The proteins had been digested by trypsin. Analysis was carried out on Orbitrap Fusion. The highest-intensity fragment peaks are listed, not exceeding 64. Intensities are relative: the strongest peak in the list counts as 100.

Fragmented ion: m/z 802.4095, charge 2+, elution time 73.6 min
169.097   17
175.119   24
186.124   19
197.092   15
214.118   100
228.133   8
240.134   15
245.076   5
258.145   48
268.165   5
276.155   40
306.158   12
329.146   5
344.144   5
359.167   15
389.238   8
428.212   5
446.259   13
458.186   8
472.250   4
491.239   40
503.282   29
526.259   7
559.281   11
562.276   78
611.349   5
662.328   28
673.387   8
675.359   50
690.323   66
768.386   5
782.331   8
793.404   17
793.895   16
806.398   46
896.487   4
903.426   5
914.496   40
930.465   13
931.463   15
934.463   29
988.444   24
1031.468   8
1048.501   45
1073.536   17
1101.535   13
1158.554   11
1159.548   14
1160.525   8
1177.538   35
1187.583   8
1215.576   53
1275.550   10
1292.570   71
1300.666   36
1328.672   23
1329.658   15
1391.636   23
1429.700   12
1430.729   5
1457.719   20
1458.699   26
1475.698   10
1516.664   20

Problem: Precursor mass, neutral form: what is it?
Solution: 1602.804 Da. Working: subtract the proton mass 1.00728 from the m/z, then multiply by 2.

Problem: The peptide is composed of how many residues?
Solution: 16 residues.

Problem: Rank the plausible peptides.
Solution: SRDLSMPGSGLGGIEK 99%

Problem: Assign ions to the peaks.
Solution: 690.323 b6; 1215.576 b13; 258.145 y2-H2O; 914.496 y10; 276.155 y2; 1300.666 a14; 503.282 y5; 662.328 a6; 988.444 b10; 1328.672 b14; 793.404 precursor-H2O++; 1073.536 a11; 793.895 precursor-NH3++; 359.167 b3; 1159.548 b12 M+1; 446.259 y4; 1101.535 b11; 1158.554 b12; 559.281 b5; 1187.583 a13; 389.238 y3; 228.133 internal-GLG; 673.387 y7; 472.250 b4; 896.487 y10-H2O
Apparently also in the isolation window: VNVDENQMIAGQMR, 2+, precursor 802.88. Ions: 175.119 y1; 214.118 b2; 306.158 y2; 428.212 b4; 491.239 y4; 562.276 y5; 675.359 y6; 806.398 y7; 934.463 y8; 1048.501 y9; 1177.538 y10; 1292.570 y11; 1391.636 y12